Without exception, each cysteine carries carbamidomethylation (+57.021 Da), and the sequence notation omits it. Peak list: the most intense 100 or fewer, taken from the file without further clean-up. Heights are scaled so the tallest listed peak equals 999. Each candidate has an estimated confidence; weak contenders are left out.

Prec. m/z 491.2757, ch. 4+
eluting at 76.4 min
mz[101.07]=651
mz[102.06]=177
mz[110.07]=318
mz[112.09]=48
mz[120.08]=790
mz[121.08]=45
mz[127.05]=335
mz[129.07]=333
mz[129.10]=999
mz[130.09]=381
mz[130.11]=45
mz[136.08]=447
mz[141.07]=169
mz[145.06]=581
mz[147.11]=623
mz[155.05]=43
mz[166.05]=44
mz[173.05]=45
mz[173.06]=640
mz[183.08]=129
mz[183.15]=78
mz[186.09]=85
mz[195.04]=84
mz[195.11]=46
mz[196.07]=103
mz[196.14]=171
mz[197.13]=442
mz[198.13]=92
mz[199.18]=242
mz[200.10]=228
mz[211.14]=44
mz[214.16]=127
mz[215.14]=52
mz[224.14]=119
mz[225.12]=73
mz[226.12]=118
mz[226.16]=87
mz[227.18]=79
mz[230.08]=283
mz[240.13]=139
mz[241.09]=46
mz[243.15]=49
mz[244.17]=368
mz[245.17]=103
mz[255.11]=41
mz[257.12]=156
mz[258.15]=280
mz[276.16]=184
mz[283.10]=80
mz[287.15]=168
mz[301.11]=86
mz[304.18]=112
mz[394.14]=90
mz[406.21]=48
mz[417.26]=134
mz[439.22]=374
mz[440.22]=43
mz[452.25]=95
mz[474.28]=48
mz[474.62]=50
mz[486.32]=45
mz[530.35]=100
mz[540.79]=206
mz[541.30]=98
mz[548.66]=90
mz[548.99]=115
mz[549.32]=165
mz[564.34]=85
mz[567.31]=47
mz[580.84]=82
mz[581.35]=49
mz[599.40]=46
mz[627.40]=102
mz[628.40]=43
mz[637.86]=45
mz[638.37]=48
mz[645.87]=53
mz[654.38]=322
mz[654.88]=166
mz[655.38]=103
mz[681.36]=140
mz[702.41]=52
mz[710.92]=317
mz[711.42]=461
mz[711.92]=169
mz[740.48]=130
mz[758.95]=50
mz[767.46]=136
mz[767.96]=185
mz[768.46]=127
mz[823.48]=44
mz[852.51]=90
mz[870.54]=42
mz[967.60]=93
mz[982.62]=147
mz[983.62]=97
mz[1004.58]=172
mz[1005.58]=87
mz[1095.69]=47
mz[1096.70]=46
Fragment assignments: 129.10 -> y1-H2O, 120.08 -> Imm-F, 101.07 -> Imm-Q, 173.06 -> b2, 147.11 -> y1, 145.06 -> a2, 711.42 -> y11 2+ M+1, 136.08 -> Imm-Y, 130.09 -> y1-NH3, 439.22 -> y3, 654.38 -> y10 2+, 710.92 -> y11 2+, 230.08 -> b3, 258.15 -> y2-H2O, 767.96 -> y12 2+ M+1, 276.16 -> y2, 102.06 -> Imm-E, 1004.58 -> y8, 711.92 -> y11 2+ M+2, 654.88 -> y10 2+ M+1, 257.12 -> GAQ internal, 681.36 -> y5, 767.46 -> y12 2+, 417.26 -> LFR internal, 768.46 -> y12 2+ M+2, 655.38 -> y10 2+ M+2, 530.35 -> LLFR internal, 1005.58 -> y8 M+1, 301.11 -> b4, 186.09 -> GGA internal, 580.84 -> y9 2+, 283.10 -> b4-H2O, 645.87 -> y10-NH3 2+, 702.41 -> y11-NH3 2+, 474.62 -> y11 3+ M+1, 758.95 -> y12-NH3 2+, 581.35 -> y9 2+ M+1, 406.21 -> NKY internal, 474.28 -> y11 3+, 112.09 -> Imm-R-NH3, 567.31 -> y4, 121.08 -> Imm-F M+1, 130.11 -> y1-H2O M+1, 440.22 -> y3 M+1, 155.05 -> b2-H2O
First choice: DGGAQLLFRPLLNKYEK, probability 99%
Calculated monoisotopic mass: 1961.0734 Da; Precursor mass error: +0.1 ppm; Explained intensity: 61%; Cleavages seen: 13 of 16; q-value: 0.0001; Source protein: Anoctamin-10 (Ano10, Q8BH79); Species: Mus musculus; Neutral mass: 1961.074 Da

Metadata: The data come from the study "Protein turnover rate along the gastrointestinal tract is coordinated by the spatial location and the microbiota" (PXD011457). Organism of origin: Mus musculus. Conditions of this sample: fraction: SAX fraction pH 3. Digestion was done with trypsin. Precursor fragmentation: HCD.